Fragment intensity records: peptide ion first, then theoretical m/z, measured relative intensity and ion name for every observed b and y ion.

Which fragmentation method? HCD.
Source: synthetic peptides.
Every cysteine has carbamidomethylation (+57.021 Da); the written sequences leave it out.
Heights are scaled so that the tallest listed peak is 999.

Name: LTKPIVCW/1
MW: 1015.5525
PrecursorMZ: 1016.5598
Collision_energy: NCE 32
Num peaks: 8
343.234 78 b(3)
365.128 539 y(2)
440.287 79 b(4)
464.196 191 y(3)
553.371 167 b(5)
652.439 258 b(6)
674.333 999 y(5)
802.428 287 y(6)

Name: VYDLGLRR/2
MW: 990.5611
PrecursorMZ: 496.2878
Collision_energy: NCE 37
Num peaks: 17
175.119 363 y(1)
251.166 41 y(4)++
263.139 84 b(2)
307.708 999 y(5)++
331.220 20 y(2)
365.222 92 y(6)++
378.166 146 b(3)
444.304 15 y(3)
446.754 228 y(7)++
491.250 3 b(4)
501.326 92 y(4)
548.271 10 b(5)
614.410 90 y(5)
661.356 5 b(6)
729.437 97 y(6)
817.457 36 b(7)
892.500 44 y(7)

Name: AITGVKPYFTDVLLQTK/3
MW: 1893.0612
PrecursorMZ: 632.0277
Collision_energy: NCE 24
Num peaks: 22
147.113 142 y(1)
185.128 376 b(2)
248.160 30 y(2)
286.176 68 b(3)
376.219 56 y(3)
442.266 52 b(5)
459.269 94 y(8)++
489.303 284 y(4)
597.314 222 b(11)++
602.387 339 y(5)
614.335 174 y(10)++
646.848 56 b(12)++
701.456 95 y(6)
726.909 73 y(12)++
804.953 174 y(14)++
816.483 162 y(7)
830.477 73 b(8)
855.477 999 y(15)++
917.530 81 y(8)
977.545 90 b(9)
1193.620 70 b(11)
1324.715 54 y(11)

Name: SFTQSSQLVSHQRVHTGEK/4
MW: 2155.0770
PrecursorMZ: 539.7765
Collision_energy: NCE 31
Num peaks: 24
147.113 103 y(1)
235.108 278 b(2)
333.177 46 y(3)
336.155 52 b(3)
393.539 17 y(10)+++
426.562 19 y(11)+++
434.225 87 y(4)
464.257 18 y(12)+++
477.759 58 y(8)++
535.953 51 y(14)+++
546.289 106 y(9)++
564.964 172 y(15)+++
571.283 24 y(5)
589.805 542 y(10)++
607.650 46 y(16)+++
639.339 480 y(11)++
641.333 90 y(17)+++
695.881 387 y(12)++
759.910 134 y(13)++
803.426 273 y(14)++
846.942 999 y(15)++
910.972 26 y(16)++
954.512 20 y(8)
1178.603 18 y(10)

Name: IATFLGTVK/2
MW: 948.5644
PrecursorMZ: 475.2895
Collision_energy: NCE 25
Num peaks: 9
147.113 212 y(1)
185.128 596 b(2)
286.176 67 b(3)
383.229 102 y(7)++
404.250 96 y(4)
517.334 154 y(5)
664.403 228 y(6)
765.451 999 y(7)
836.488 417 y(8)